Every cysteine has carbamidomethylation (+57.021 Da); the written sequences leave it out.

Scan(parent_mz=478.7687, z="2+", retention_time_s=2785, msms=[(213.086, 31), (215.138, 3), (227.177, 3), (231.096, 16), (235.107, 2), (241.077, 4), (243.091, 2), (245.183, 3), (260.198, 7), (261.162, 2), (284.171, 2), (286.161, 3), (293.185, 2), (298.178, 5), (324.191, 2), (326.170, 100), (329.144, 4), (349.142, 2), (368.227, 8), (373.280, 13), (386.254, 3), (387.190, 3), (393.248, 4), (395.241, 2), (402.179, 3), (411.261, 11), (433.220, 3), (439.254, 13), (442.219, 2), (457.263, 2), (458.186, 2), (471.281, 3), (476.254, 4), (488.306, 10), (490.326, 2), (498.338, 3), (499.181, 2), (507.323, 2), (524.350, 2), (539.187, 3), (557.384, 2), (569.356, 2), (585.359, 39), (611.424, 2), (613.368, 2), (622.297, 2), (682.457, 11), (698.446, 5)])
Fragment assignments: 231.096 a2 | 241.077 b2-H2O | 260.198 y2 | 293.185 y5++ | 326.170 internal-IPD | 373.280 y3 | 439.254 internal-IPDL | 471.281 y4-NH3 | 488.306 y4 | 585.359 y5 | 698.446 y6
Candidate: EEIPDLLK (99%)
Formula: C43H73N9O15; Theoretical neutral mass: 955.5226 Da; Precursor mass error: +0.2 ppm; Share of listed intensity explained: 60%; Bond coverage: 5 of 7; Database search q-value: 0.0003

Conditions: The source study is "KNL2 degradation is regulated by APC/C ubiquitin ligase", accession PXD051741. Organism(s): Arabidopsis thaliana. The sample: extract: IgG bead affinity purification, in-gel tryptic digest. Proteins were proteolysed with trypsin. Acquired on maXis.